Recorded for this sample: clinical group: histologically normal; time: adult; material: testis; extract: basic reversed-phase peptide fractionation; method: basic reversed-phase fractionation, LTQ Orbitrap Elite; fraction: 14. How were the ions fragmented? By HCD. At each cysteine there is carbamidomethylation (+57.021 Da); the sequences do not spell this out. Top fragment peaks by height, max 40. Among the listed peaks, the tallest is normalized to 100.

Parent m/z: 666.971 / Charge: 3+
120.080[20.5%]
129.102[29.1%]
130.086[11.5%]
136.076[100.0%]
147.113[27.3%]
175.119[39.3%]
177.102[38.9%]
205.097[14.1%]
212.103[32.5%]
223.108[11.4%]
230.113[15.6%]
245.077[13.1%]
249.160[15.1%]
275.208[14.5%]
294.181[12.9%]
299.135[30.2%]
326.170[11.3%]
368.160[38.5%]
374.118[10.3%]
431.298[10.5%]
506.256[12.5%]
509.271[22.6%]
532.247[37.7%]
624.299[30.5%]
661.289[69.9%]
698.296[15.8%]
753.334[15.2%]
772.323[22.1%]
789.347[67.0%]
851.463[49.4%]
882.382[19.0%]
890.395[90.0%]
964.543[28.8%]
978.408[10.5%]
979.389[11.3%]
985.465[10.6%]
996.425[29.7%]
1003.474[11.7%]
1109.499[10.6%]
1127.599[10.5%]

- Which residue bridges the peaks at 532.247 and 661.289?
  With a residue mass of 129.043, glutamate (E) matches the gap of 129.042.

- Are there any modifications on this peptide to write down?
  Nope.

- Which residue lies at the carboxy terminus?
  Arginine, R.

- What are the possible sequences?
  1. PNSPLDEENLTQENQDR [near certain]

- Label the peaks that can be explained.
  175.119	y1
532.247	y4
661.289	y5
789.347	y6
890.395	y7
1003.474	y8
212.103	b2
299.135	b3
509.271	b5
624.299	b6
753.334	b7
882.382	b8
996.425	b9
1109.499	b10
772.323	y6-17
985.465	y8-18
978.408	b9-18
230.113	TQ internal
245.077	DE internal
326.170	PLD internal
374.118	DEE internal
698.296	PLDEEN internal

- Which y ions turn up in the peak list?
  y1, y4, y5, y6, y7 and y8.

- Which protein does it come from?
  Alpha-1-antichymotrypsin (SERPINA3, P01011), residues 25 to 41.